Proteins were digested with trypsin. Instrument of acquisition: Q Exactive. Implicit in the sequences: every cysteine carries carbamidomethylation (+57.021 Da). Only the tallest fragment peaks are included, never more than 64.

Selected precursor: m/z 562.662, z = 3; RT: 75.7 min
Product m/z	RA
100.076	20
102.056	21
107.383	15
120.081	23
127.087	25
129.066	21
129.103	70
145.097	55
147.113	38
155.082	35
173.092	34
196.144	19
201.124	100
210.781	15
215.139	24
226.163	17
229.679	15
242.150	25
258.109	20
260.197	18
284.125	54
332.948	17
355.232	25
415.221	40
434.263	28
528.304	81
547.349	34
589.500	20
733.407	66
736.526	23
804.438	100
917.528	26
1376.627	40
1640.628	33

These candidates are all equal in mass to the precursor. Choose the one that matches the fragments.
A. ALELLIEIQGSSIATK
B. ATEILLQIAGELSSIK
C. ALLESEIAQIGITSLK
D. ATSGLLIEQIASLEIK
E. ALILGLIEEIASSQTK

Answer: B (ATEILLQIAGELSSIK).

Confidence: almost certain
Labelled peaks:
102.056: immonium E
129.066: internal-AG
129.103: y1-H2O
145.097: a2
147.113: y1
155.082: b2-H2O
173.092: b2
201.124: internal-LS
242.150: internal-LQ
258.109: internal-AGE
260.197: y2
284.125: b3-H2O
355.232: internal-LLQ
415.221: b4
434.263: y4
528.304: b5
547.349: y5
733.407: y7
804.438: y8
917.528: y9